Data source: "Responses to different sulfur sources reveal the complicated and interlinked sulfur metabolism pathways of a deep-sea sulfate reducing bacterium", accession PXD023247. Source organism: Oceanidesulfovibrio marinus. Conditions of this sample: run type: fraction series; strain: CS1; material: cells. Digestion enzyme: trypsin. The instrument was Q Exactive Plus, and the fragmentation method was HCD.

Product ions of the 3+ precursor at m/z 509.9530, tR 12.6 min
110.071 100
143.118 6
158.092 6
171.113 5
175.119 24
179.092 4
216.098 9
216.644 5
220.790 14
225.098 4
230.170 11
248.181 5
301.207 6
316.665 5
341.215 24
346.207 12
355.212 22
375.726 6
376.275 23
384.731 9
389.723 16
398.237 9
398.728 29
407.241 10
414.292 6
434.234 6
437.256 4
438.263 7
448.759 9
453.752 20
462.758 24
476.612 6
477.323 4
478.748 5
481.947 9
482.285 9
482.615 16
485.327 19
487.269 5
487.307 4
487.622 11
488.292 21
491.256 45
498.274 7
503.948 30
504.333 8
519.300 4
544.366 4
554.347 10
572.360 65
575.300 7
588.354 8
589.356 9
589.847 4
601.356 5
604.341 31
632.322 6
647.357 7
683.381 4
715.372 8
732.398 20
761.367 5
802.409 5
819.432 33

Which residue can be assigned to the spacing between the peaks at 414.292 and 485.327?
The spacing of 71.035 matches alanine (A), whose residue mass is 71.037.

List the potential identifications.
  [TMT6plex]-AIASHSQLGSTAR 99%

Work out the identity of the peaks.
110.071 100 Imm-H
143.118 6 internal LG-CO
158.092 6 y1-NH3
171.113 5 internal LG
175.119 24 y1
179.092 4 unknown
216.098 9 internal SQ
216.644 5 unknown
220.790 14 unknown
225.098 4 internal SH
230.170 11 cleaved tag
248.181 5 unknown
301.207 6 b1
316.665 5 unknown
341.215 24 unknown
346.207 12 b5-H2O^2
355.212 22 b5^2
375.726 6 unknown
376.275 23 unknown
384.731 9 unknown
389.723 16 b6-H2O^2
398.237 9 unknown
398.728 29 b6^2
407.241 10 unknown
414.292 6 b2
434.234 6 y4
437.256 4 unknown
438.263 7 unknown
448.759 9 unknown
453.752 20 b7-H2O^2
462.758 24 b7^2
476.612 6 unknown
477.323 4 unknown
478.748 5 y9^2
481.947 9 unknown
482.285 9 unknown
482.615 16 unknown
485.327 19 b3
487.269 5 unknown
487.307 4 unknown
487.622 11 unknown
488.292 21 unknown
491.256 45 y5
498.274 7 unknown
503.948 30 precursor-H2O^3
504.333 8 unknown
519.300 4 b8^2
544.366 4 a4
554.347 10 b4-H2O
572.360 65 b4
575.300 7 unknown
588.354 8 unknown
589.356 9 unknown
589.847 4 unknown
601.356 5 unknown
604.341 31 y6
632.322 6 unknown
647.357 7 unknown
683.381 4 unknown
715.372 8 y7-NH3
732.398 20 y7
761.367 5 unknown
802.409 5 y8-NH3
819.432 33 y8

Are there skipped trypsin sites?
Missed sites: 0.

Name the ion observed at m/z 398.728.
Ion: b6^2. m/z: 398.728. Corresponds to the first 6 residues (AIASHS), charge 2+.

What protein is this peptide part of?
Pyruvate kinase (DQK91_22470, A0A6P1ZBI6), residues 177 to 189 (not unique: other genes encoding it, 1).